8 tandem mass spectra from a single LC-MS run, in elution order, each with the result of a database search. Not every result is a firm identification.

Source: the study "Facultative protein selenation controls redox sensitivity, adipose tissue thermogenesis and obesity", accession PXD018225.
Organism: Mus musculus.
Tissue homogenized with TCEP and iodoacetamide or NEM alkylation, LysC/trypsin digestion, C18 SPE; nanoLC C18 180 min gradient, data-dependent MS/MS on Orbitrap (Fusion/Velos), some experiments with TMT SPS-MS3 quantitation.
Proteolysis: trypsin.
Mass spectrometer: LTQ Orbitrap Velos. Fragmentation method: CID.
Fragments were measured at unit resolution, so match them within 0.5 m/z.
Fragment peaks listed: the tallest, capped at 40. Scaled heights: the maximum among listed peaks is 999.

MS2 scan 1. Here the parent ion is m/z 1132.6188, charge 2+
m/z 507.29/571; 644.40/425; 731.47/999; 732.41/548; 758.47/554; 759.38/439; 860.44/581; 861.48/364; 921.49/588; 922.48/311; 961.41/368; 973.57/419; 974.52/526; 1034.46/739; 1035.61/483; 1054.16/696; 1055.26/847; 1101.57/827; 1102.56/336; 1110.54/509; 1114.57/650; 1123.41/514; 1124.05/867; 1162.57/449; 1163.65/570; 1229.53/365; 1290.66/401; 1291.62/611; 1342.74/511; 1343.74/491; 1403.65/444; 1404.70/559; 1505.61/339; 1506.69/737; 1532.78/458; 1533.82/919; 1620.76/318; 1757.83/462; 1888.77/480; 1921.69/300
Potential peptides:
1. [TMT6plex]-LGTQEYLQQLESHMK[TMT6plex] picked at isotope +1 60%
2. [TMT6plex]-LGTQ[Deamidated]EYLQQLESHMK[TMT6plex] 30%
3. [TMT6plex]-LGTQEYLQQ[Deamidated]LESHMK[TMT6plex] 5%
Either deamidation, or the instrument picked a heavier isotope.
Source protein: Enhancer of mRNA-decapping protein 4 (Edc4, Q3UJB9); Residues: 1148-1162
Explained peaks, assuming the first: 731.47 is y4 | 1101.57 is y7 | 1034.46 is b7 | 921.49 is b6 | 860.44 is y5 | 507.29 is y2 | 758.47 is b5 | 732.41 is y4 M+1 | 1123.41 is parent-H2O^2 | 1342.74 is y9 | 1343.74 is y9 M+1 | 1035.61 is b7 M+1 | 1532.78 is b11 | 1162.57 is b8 | 1403.65 is b10 | 644.40 is y3 | 973.57 is y6 | 1290.66 is b9 | 1229.53 is y8 | 861.48 is y5 M+1 | 1505.61 is y10 | 1102.56 is y7 M+1 | 922.48 is b6 M+1

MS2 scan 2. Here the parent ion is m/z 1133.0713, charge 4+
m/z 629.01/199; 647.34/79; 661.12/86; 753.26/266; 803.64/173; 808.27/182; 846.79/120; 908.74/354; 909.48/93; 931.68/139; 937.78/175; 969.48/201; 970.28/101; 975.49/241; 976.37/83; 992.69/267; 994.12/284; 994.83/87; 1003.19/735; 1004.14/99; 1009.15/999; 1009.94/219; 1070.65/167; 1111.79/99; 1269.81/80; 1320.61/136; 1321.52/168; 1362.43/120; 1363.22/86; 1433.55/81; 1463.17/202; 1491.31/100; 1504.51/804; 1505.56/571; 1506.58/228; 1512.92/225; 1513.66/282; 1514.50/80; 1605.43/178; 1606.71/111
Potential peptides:
1. [TMT6plex]-K[TMT6plex]PFFYDGSPEK[TMT6plex]PPEDDADSLTPSPSSSSLDTWGAGR picked at isotope +1 90%
Share of listed intensity explained: 43%; Source protein: SAM and SH3 domain-containing protein 1 (Sash1, P59808); Residues: 306-341
Explained peaks: 1009.15 is b21^3 | 1504.51 is y15 | 1505.56 is y15 M+1 | 908.74 is b18^3 | 992.69 is b11^2 | 1512.92 is b21^2 | 1605.43 is y16 | 1320.61 is y13 | 1362.43 is b18^2 | 1111.79 is y22^2 | 647.34 is y6

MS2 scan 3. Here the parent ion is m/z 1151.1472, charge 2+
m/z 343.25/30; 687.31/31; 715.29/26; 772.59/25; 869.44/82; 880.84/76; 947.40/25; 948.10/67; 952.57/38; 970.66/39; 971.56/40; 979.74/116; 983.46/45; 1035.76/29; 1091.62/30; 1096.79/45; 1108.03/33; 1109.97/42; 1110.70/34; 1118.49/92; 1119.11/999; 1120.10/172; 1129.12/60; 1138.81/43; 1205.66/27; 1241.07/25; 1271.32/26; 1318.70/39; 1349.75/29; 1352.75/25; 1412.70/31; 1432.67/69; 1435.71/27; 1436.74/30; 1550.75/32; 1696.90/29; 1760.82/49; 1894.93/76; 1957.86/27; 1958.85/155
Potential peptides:
1. [TMT6plex]-IPTPLNTSGVQVIC[Nethylmaleimide]M[Oxidation]K[TMT6plex] picked at isotope +1 65%
2. another sequence or form 35%
Explained peaks: 979.74 is y15^2 | 1760.82 is b14-NH3 | 970.66 is y15-H2O^2 | 1110.70 is b9 | 1436.74 is b12 | 1091.62 is y6 | 343.25 is b1 | 1035.76 is b8-H2O | 1957.86 is y15 | 1435.71 is y10

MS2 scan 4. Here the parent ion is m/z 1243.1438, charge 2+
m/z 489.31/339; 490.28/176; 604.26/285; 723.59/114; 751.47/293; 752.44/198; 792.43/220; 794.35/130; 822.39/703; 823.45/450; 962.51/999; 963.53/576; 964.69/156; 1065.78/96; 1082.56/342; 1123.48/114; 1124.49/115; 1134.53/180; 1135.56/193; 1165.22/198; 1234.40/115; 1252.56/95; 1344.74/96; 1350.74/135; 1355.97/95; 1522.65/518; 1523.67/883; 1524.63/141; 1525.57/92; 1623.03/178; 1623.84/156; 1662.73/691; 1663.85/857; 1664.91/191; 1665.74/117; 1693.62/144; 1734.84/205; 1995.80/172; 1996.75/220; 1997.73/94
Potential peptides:
1. [TMT6plex]-MENFAPGFQVGDGIGMDLK[TMT6plex] picked at isotope +1 95%
Share of listed intensity explained: 63%; Source protein: Serine/threonine-protein kinase RIO3 (Riok3, Q9DBU3); Residues: 179-197
Explained peaks: 962.51 is y7 | 1663.85 is y14 M+1 | 822.39 is b5 | 1662.73 is y14 | 963.53 is y7 M+1 | 1522.65 is b12 | 823.45 is b5 M+1 | 489.31 is y2 | 751.47 is b4 | 604.26 is b3 or y3 | 1996.75 is b17 M+1 | 792.43 is y5 | 1134.53 is y9 | 1995.80 is b17 | 1350.74 is b10 | 794.35 is a5 | 1123.48 is b8 | 1344.74 is y11-NH3

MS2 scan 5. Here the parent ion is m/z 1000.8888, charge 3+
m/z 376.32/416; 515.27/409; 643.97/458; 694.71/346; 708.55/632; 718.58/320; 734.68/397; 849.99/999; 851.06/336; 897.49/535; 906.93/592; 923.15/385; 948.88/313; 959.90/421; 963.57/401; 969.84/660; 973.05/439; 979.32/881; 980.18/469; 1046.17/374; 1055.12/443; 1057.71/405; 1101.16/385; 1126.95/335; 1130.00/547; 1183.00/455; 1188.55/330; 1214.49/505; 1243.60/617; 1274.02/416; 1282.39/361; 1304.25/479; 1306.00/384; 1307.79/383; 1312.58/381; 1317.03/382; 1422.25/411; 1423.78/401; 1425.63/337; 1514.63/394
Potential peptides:
1. [TMT6plex]-GLDWVK[TMT6plex]EEAPDILC[Nethylmaleimide]LQETK[TMT6plex] picked at isotope +1 40%
2. another sequence or form 60%
Explained peaks: 849.99 is b11^2 | 708.55 is b8^2 | 1243.60 is y16^2 | 906.93 is b12^2 | 643.97 is b7^2 | 376.32 is y1 | 515.27 is b3 | 1312.58 is b18^2 | 1188.55 is y7

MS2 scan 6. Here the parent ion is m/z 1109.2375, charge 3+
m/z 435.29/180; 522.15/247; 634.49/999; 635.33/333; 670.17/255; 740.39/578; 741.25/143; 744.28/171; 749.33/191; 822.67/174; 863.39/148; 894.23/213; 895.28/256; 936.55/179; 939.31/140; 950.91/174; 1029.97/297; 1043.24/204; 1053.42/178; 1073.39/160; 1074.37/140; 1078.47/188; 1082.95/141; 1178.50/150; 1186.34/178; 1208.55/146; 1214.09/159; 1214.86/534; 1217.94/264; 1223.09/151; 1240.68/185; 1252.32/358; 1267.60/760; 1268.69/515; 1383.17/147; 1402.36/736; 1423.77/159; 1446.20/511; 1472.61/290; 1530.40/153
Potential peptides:
1. [TMT6plex]-NSLPVPVLETYNSC[Nethylmaleimide]DAPPPLNNLSPYR picked at isotope +1 80%
2. [TMT6plex]-NSLPVPVLETYN[Deamidated]SC[Nethylmaleimide]DAPPPLNNLSPYR 10%
Either deamidation, or the instrument picked a heavier isotope.
Source protein: Actin-binding protein WASF2 (Wasf2, Q8BH43); Residues: 114-140
Explained peaks, assuming the first: 634.49 is y11^2 | 1267.60 is y11 | 1402.36 is b23^2 | 740.39 is b5 | 1268.69 is y11 M+1 | 1446.20 is b24^2 | 635.33 is y5 | 1029.97 is b16^2 | 522.15 is y4 | 749.33 is y6 | 1078.47 is b17^2 | 435.29 is y3 | 936.55 is b7 | 822.67 is b13^2 | 1073.39 is y9 | 1223.09 is b20-H2O^2 or b20-NH3^2 | 1178.50 is b9 | 863.39 is y7 | 741.25 is b5 M+1

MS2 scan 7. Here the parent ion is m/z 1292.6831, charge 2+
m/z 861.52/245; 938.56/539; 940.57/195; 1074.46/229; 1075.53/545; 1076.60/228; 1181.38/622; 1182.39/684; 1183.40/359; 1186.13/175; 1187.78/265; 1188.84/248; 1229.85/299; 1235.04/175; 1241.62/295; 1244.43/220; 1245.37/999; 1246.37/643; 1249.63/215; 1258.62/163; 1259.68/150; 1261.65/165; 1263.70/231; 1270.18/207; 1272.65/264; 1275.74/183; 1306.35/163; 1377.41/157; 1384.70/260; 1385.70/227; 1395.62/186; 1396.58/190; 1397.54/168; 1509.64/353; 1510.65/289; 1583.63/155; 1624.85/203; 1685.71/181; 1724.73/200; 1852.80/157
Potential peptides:
1. [TMT6plex]-FILQEVDITLPENSTWYER picked at isotope +2 20%
2. [TMT6plex]-FILQ[Deamidated]EVDITLPENSTWYER picked at isotope +1 10%
3. [TMT6plex]-FILQEVDITLPEN[Deamidated]STWYER picked at isotope +1 10%
4. another sequence or form 60%
Either deamidation, or the instrument picked a heavier isotope.
Explained peaks, assuming the first: 1181.38 is y9 | 1187.78 is b8 | 1384.70 is b10-NH3 | 1188.84 is b8 M+1 | 1074.46 is b7 | 1385.70 is b10-NH3 M+1 | 1724.73 is b13-NH3 | 1396.58 is y11 M+1 | 1395.62 is y11

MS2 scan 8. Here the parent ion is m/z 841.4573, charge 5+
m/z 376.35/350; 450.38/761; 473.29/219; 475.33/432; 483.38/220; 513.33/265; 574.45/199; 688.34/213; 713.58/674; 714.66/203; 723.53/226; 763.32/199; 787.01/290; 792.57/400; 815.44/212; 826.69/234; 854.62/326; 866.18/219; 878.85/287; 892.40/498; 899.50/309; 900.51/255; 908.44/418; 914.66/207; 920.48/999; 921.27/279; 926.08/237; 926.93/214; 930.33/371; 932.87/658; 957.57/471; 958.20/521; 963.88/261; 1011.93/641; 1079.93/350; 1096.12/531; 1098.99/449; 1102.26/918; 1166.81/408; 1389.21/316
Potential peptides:
1. [TMT6plex]-LGLPIGQGGFGC[Nethylmaleimide]IYLADTNSSK[TMT6plex]PVGSDAPC[Nethylmaleimide]VVK[TMT6plex] picked at isotope +2 85%
2. another sequence or form 15%
Share of listed intensity explained: 42%; Source protein: Serine/threonine-protein kinase VRK1 (Vrk1, Q80X41); Residues: 39-71
Explained peaks: 450.38 is y5^2 | 713.58 is y11^2 | 958.20 is b16^2 | 475.33 is y2 | 908.44 is b7 | 1166.81 is b20^2 | 376.35 is y1 | 1079.93 is y25^3 | 1389.21 is b22^2 | 899.50 is y5 | 787.01 is y18^3 | 878.85 is y20^3 | 513.33 is b3 | 723.53 is b5 | 483.38 is b8^2 | 866.18 is b14^2 | 574.45 is y3 | 763.32 is y17^3